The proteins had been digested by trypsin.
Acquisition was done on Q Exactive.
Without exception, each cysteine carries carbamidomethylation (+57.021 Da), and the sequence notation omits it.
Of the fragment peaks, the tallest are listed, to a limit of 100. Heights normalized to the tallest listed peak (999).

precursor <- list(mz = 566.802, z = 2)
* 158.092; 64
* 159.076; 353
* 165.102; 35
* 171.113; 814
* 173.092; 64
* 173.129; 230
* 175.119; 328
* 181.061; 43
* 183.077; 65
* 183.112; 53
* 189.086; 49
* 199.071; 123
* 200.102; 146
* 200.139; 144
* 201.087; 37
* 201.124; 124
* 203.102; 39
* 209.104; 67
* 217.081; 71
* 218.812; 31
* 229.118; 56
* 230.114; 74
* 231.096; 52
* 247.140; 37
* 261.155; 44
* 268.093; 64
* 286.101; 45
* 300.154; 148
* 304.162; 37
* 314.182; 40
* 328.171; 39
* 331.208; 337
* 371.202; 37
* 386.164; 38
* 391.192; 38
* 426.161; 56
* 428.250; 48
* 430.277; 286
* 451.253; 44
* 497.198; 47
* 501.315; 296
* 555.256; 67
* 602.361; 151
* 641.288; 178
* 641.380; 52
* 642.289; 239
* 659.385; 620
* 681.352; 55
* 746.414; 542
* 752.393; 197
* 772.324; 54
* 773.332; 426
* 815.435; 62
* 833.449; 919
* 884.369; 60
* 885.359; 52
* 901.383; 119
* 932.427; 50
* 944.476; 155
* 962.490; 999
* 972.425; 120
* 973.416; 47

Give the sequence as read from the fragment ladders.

The precursor at m/z 566.802, charge 2+, has a neutral mass of 1131.589 Da.

y series, reading in from the C-terminus, initial value water plus a proton (19.018):
y1 175.119: +156.101 = R
y(n) 331.208: +156.089 = perhaps R, or G + V (order unknown)
y(n) 430.277: +99.069 = V
y(n) 501.315: +71.038 = A
y(n) 602.361: +101.046 = T
y(n) 659.385: +57.024 = G
y(n) 746.414: +87.029 = S
y(n) 833.449: +87.035 = S
y(n) 962.490: +129.041 = E
Last y ion to MH+: 170.11 = perhaps A + V, or G + L/I (order unknown)

Starting from a proton (1.007), the b series reads from the N-terminus:
b2 171.113: +170.106 = perhaps A + V, or G + L/I (order unknown)
b3 300.154: +129.041 = E

Partial sequence: <170.106>ESSGTAV<156.089>R.

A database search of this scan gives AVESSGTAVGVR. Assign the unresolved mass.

Gap 170.106 -> AV (170.106)
Gap 156.089 -> GV (156.090)
Calculated mass 1131.588 Da; observed 1131.589 Da.

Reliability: 99%
Explained peaks: {"y1-NH3": 158.092, "int. GT": 159.076, "b2": 171.113, "int. TA": 173.092, "y1": 175.119, "int. ES-CO": 189.086, "int. ES-H2O": 199.071, "int. VE-CO": 201.124, "int. ES": 217.081, "int. VE": 229.118, "int. GTA": 230.114, "b3": 300.154, "y3-NH3": 314.182, "y3": 331.208, "y4": 430.277, "y5": 501.315, "y6": 602.361, "y7-H2O": 641.380, "y7": 659.385, "y8": 746.414, "y9-H2O": 815.435, "y9": 833.449, "y10-H2O": 944.476, "y10": 962.490}